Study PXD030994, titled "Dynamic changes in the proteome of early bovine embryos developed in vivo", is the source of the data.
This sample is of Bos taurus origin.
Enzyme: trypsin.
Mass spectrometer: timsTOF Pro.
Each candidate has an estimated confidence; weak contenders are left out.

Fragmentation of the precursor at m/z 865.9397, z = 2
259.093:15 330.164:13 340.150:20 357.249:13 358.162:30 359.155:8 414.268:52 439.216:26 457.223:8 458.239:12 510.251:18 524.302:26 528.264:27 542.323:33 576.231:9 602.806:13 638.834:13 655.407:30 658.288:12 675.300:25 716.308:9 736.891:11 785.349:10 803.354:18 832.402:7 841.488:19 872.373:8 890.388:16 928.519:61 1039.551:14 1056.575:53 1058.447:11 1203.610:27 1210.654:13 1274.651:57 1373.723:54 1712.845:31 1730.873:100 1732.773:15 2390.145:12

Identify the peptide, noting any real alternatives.
  EEVVAM(ox)QSWLQGPLK [99%]

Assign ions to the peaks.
[(357.249, "y3"), (414.268, "y4"), (542.323, "y5"), (655.407, "y6"), (841.488, "y7"), (928.519, "y8"), (1056.575, "y9"), (1203.610, "y10"), (1274.651, "y11"), (1373.723, "y12"), (736.891, "y13^2+"), (259.093, "b2"), (358.162, "b3"), (457.223, "b4"), (528.264, "b5"), (675.300, "b6"), (803.354, "b7"), (890.388, "b8"), (1039.551, "y9-NH3"), (1210.654, "y11-CH4SO"), (340.150, "b3-H2O"), (439.216, "b4-H2O"), (510.251, "b5-H2O"), (785.349, "b7-H2O"), (872.373, "b8-H2O"), (1058.447, "b9-H2O"), (330.164, "a3"), (1730.873, "prec")]

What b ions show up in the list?
b2, b3, b4, b5, b6, b7 and b8.

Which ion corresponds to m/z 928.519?
The ion at m/z 928.519 is y8, corresponding to the last 8 residues (SWLQGPLK), charge 1+.

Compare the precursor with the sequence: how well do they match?
From the calculated m/z, 865.9427, an error of -3.5 ppm follows.